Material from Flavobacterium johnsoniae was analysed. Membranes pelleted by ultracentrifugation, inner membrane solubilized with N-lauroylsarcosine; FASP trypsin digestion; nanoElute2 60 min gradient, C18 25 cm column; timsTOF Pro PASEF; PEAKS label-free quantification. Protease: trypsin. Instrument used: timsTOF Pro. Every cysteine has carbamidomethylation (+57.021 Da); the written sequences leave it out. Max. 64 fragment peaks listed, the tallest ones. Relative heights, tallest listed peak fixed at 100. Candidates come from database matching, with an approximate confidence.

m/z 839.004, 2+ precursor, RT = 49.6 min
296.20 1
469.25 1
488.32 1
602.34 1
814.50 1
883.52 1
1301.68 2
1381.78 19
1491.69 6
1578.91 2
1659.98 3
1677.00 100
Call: VPVPNGSLVVLNLEVK (confidence 0.90)
Mods: none
Elemental formula: C77H133N19O22
Calculated mass: 1675.9873 Da
Intensity explained: 17%
Backbone bonds with an ion: 4 of 15
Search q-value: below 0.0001
Observed mass: 1675.993 Da
Order taken from the database: V1-V3, P4-V9, V10-L11, L13-K16
What each peak is: y4 = 488.32, y5 = 602.34, y7 = 814.50, y13 = 1381.78, b3 = 296.20